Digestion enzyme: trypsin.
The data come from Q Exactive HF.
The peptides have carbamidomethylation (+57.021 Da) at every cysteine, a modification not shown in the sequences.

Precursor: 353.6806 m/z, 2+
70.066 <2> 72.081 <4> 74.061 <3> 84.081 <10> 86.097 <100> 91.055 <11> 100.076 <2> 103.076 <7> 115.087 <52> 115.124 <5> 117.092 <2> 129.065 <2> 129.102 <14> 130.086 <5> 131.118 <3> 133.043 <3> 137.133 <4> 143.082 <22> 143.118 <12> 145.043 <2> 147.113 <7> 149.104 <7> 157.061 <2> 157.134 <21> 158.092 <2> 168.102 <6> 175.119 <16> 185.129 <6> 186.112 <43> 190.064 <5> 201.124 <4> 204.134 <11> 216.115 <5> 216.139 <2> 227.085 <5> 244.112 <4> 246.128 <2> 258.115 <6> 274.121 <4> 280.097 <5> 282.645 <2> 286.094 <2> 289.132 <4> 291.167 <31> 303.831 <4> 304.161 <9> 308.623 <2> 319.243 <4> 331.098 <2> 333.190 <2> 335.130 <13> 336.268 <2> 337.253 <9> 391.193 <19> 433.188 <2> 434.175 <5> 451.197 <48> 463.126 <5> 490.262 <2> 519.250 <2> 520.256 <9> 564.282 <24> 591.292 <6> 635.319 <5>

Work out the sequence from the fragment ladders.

The precursor ion at m/z 353.6806 carries charge 2+, so its neutral mass is 705.347 Da.

y ions in order from the C-terminus, measured from water plus a proton (19.018):
y1 147.113: +128.095 = K
y2 204.134: +57.021 = G
y3 291.167: +87.033 = S
y4 451.197: +160.030 = C(+57.02)
y5 564.282: +113.085 = L/I
y6 635.319: +71.037 = A
Interval from the last y ion to the full peptide (MH+): 71.03 = A

We match the spectrum to AAICSGK, calculated mass 705.348 Da. The ladders do not distinguish L from I.

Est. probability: 99%
Peak annotations: {"immonium K-NH3": 84.081, "immonium L/I": 86.097, "a2": 115.087, "y1-H2O": 129.102, "y1-NH3": 130.086, "immonium C(cam)": 133.043, "b2": 143.082, "y1": 147.113, "AI-CO internal": 157.134, "AI internal": 185.129, "y2": 204.134, "IC-CO internal": 246.128, "IC internal": 274.121, "y5++": 282.645, "y3": 291.167, "y4-H2O": 433.188, "y4-NH3": 434.175, "y4": 451.197, "y5": 564.282, "y6": 635.319}